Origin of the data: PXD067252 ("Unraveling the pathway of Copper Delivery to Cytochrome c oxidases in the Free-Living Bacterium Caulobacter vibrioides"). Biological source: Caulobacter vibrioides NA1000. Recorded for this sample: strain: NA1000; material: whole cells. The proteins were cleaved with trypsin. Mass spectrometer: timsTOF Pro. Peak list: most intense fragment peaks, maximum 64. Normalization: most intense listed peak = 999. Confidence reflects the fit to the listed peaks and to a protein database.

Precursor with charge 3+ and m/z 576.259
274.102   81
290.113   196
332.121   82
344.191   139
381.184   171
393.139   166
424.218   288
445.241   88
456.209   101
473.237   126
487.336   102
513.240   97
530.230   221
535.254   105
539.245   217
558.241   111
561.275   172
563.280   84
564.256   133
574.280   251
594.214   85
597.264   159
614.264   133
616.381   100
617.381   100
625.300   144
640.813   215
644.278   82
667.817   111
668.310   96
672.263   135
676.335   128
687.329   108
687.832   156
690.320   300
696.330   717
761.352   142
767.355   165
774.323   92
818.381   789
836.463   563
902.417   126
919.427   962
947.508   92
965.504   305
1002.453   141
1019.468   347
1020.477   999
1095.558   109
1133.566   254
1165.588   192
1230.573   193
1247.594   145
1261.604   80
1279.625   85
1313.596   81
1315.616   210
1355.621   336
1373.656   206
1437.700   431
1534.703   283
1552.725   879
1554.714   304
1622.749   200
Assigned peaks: 424.218 y(3) +YNK, 561.275 y(4) +H, 690.320 y(5) +E, 761.352 y(6) +A, 381.184 y(6)++, 818.381 y(7) +G, 919.427 y(8) +T, 1020.477 y(9) +T, 1133.566 y(10) +L, 1247.594 y(11) +N, 667.817 y(12)++ +S, 696.330 y(13)++ +G, 1554.714 y(14) +Y, 393.139 b(4), 594.214 b(6) +SN, 1002.453 y(9)-H2O, 1230.573 y(11)-NH3, 1373.656 y(13)-H2O, 687.329 y(13)-H2O++, 687.832 y(13)-H2O++ isotope
Hits:
1. DGYGSNLTTGAEHYNK (0.99)
Mods: none
Matched intensity: 44%
Backbone bonds with an ion: 12 of 15
Source protein: TonB-dependent receptor (CCNA_00338, A0A0H3C5N1)
Taxon: Caulobacter vibrioides
Another precursor seems to contribute: TADSANAEEGYEALKR (3+), giving 487.336 y(4), 616.381 y(5), 836.463 y(7), 965.504 y(8), 1165.588 y(10), 1279.625 y(11), 1437.700 y(13), 1552.725 y(14)